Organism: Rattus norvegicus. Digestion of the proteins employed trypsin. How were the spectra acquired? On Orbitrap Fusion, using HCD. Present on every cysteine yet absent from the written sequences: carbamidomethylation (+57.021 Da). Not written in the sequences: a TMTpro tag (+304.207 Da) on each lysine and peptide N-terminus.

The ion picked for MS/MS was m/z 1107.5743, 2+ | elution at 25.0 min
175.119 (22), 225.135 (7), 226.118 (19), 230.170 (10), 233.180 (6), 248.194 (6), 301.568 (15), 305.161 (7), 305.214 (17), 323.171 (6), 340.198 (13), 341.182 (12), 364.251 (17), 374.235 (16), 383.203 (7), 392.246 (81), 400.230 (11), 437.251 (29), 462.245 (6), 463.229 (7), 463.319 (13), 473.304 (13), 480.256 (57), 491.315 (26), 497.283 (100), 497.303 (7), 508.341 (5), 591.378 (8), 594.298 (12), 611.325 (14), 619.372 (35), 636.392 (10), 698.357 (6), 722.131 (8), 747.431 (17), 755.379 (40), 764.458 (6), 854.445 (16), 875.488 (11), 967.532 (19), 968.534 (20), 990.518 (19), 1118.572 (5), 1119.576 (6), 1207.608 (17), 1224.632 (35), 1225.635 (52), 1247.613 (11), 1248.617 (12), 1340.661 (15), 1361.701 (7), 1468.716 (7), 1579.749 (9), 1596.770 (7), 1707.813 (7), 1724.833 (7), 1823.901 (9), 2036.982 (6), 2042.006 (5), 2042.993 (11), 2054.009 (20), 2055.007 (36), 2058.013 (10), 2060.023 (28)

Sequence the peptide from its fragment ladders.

The precursor at m/z 1107.5743, charge 2+, has a neutral mass of 2213.134 Da.

We read the y series from the C-terminus, starting from water plus a proton (19.018):
y1 175.119: +156.101 = R
y3 400.230: +225.111 = tentatively P + Q, order unknown
y4 497.283: +97.053 = P
y5 611.325: +114.042 = N
y6 698.357: +87.032 = S
y7 755.379: +57.022 = G
y8 854.445: +99.066 = V
y9 967.532: +113.087 = L/I
y11 1224.632: +257.100 = tentatively A + W, or C(+57.02) + P, or E + Q, order unknown
Remainder from the last y ion to MH+: 989.51 = residues left unassigned

We read the b series from the N-terminus, starting from a proton (1.007):
b1 392.246: +391.239 = S with the terminal +304.21
b2 491.315: +99.069 = V
b3 619.372: +128.057 = Q
b4 747.431: +128.059 = Q
b5 875.488: +128.057 = Q
b6 990.518: +115.030 = D
b7 1118.572: +128.054 = Q
b8 1247.613: +129.041 = E

Sequence with mass gaps: SVQQQDQELVGSNP{225.111}R. L stands for leucine or isoleucine, which have the same mass.

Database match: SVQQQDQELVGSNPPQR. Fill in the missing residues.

225.111 = PQ (calculated 225.111)
Calculated mass 2213.136 Da; observed 2213.134 Da.

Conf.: 99%
Peaks accounted for: y1 175.119 | int PQ 226.118 | tag ion 305.214 | int PPQ 323.171 | a1 364.251 | y3-NH3 383.203 | b1 392.246 | y3 400.230 | a2 463.319 | b2-H2O 473.304 | y4-NH3 480.256 | b2 491.315 | y4 497.283 | a3 591.378 | y5-NH3 594.298 | y5 611.325 | b3 619.372 | y6 698.357 | b4 747.431 | y7 755.379 | y8 854.445 | b5 875.488 | y9 967.532 | y9 iso1 968.534 | b6 990.518 | b7 1118.572 | b7 iso1 1119.576 | y11-NH3 1207.608 | y11 1224.632 | y11 iso1 1225.635 | b8 1247.613 | b8 iso1 1248.617